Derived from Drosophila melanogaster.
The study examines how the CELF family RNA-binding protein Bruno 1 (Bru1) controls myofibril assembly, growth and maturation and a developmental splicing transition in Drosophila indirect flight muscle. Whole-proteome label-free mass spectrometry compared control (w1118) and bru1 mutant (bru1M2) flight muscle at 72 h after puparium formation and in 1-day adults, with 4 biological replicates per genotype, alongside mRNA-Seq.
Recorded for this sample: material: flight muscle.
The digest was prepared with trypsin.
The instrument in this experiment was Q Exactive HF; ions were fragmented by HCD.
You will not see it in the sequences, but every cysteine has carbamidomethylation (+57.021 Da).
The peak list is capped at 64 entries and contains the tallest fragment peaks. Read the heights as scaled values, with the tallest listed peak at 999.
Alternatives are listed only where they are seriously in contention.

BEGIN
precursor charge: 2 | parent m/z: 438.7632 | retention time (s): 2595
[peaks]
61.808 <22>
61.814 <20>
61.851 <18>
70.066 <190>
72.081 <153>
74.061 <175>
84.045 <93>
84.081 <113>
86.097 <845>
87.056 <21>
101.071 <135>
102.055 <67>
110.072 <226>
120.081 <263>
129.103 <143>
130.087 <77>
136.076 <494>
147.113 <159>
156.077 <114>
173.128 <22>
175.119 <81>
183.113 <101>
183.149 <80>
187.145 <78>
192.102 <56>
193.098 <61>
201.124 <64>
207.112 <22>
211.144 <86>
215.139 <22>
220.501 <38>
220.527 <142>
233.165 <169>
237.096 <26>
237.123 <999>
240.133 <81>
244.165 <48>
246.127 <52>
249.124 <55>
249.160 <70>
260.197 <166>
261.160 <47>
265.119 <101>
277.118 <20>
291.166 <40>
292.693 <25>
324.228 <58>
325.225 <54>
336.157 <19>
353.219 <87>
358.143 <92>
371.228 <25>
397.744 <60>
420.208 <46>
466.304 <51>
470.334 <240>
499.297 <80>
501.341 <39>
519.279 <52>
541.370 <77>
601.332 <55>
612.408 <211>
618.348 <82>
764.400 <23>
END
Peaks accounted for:
237.123  a2
86.097  Imm-L/I
136.076  Imm-Y
470.334  y4
612.408  y6
70.066  Imm-P
74.061  a1
260.197  y2
147.113  y1
129.103  y1-H2O
84.081  Imm-K-NH3
265.119  b2
353.219  internal-AAPI
211.144  internal-PI
240.133  internal-AAP
183.149  internal-PI-CO
130.087  y1-NH3
541.370  y5
324.228  internal-PII
336.157  b3
Proposed sequence: TYAAPIIK
Confidence in the match: confident, 99%
Theoretical neutral mass: 875.5117 Da | Precursor mass error: +0.2 ppm | Intensity explained: 59% | Bonds covered: 5 of 7 | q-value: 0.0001 | Taxon: Drosophila melanogaster | Observed mass: 875.512 Da